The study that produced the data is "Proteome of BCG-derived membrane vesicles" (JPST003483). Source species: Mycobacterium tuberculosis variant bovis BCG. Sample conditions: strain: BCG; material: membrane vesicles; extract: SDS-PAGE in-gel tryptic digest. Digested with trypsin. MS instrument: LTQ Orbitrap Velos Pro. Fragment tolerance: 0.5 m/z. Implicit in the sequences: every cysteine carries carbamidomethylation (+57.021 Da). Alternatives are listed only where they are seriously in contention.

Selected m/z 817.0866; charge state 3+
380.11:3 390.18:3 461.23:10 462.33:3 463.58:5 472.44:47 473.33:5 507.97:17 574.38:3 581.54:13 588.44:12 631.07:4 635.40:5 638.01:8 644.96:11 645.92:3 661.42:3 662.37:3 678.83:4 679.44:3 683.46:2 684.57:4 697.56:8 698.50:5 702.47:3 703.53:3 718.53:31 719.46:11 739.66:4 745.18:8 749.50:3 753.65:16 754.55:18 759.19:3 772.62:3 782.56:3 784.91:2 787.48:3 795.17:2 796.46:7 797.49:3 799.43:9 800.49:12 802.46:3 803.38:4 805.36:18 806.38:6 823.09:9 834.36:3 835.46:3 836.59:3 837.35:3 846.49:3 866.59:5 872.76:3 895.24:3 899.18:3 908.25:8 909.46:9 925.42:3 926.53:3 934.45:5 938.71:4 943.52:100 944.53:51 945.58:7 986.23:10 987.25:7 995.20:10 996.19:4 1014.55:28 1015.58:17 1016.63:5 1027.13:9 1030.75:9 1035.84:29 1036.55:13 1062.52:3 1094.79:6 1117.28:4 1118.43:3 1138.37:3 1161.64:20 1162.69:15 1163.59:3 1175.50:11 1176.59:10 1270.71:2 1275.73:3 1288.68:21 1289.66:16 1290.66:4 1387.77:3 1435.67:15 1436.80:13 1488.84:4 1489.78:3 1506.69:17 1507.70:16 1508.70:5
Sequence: TDYPSAGIEQLIFAPQGSLAQSR 99%
Modifications: none
Elemental formula: C108H169N29O36
Precursor error: +3.9 ppm
Intensity explained: 70%
Protein's organism: Mycobacterium tuberculosis
Measured neutral mass: 2448.238 Da
Order not fixed by the main ion series: T1-D2, P4-A6, G7-I8, Q21-R23
What each peak is: 380.11 -> b3 | 390.18 -> y3 | 461.23 -> y4 | 462.33 -> y4 iso1 | 472.44 -> y9^2 | 507.97 -> y10^2 | 574.38 -> y5 | 581.54 -> y11^2 | 588.44 -> b11^2 | 635.40 -> b6 | 638.01 -> y12^2 | 644.96 -> b12^2 | 661.42 -> y6 | 718.53 -> b13^2 or y7 | 802.46 -> b15^2 | 805.36 -> b8 | 806.38 -> b8 iso1 | 823.09 -> y15^2 | 846.49 -> y8 | 866.59 -> b16^2 | 908.25 -> y17^2 | 926.53 -> y9-NH3 | 934.45 -> b9 | 943.52 -> y9 | 944.53 -> y9 iso1 | 986.23 -> b19-H2O^2 | 995.20 -> b19^2 | 1014.55 -> y10 | 1015.58 -> y10 iso1 | 1030.75 -> b20^2 | 1035.84 -> y20^2 | 1062.52 -> b10 | 1117.28 -> y21^2 | 1161.64 -> y11 | 1162.69 -> y11 iso1 | 1175.50 -> b11 | 1176.59 -> b11 iso1 | 1288.68 -> b12 | 1289.66 -> b12 iso1 | 1387.77 -> y13 | 1435.67 -> b13 | 1436.80 -> b13 iso1 | 1506.69 -> b14 | 1507.70 -> b14 iso1